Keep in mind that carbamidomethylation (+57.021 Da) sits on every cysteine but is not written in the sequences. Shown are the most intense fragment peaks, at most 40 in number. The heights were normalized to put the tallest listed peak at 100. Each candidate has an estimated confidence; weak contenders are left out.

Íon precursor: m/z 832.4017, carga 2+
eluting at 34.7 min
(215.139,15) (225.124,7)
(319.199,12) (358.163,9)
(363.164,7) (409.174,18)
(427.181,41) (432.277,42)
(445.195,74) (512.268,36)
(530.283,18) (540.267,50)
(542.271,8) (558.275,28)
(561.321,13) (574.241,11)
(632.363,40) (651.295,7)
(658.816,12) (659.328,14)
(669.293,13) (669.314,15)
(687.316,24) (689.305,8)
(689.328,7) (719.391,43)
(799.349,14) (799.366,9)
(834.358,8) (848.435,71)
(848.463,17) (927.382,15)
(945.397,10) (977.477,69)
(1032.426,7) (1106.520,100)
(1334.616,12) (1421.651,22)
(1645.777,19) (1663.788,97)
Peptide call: ELSDLEEESAELTAK (prob. 0.99)
PTMs: none
Calculated monoisotopic mass: 1662.7836 Da
Mass error: +3.2 ppm
Bond coverage: 11 of 14
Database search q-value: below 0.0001
Source protein: Chaperone protein ClpB (clpB, Q57B27)
Organism: Brucella abortus
Residues whose order the peaks leave open: E1-L2, T13-K15
Peaks accounted for: 215.139 = a2 | 225.124 = b2-H2O | 319.199 = y3 | 427.181 = b4-H2O | 432.277 = y4 | 445.195 = b4 | 530.283 = a5 | 540.267 = b5-H2O | 558.275 = b5 | 561.321 = y5 | 632.363 = y6 | 658.816 = y12-H2O^2 | 669.314 = b6-H2O | 687.316 = b6 | 719.391 = y7 | 848.435 = y8 | 927.382 = b8-H2O | 945.397 = b8 | 977.477 = y9 | 1032.426 = b9 | 1106.520 = y10 | 1334.616 = y12 | 1421.651 = y13 | 1663.788 = precursor

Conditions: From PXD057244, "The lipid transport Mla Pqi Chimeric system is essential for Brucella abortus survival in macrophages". Origin (species): Brucella abortus. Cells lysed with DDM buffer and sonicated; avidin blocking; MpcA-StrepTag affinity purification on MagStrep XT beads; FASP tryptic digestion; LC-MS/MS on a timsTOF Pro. The proteins had been digested by trypsin. Note that the instrument was timsTOF Pro.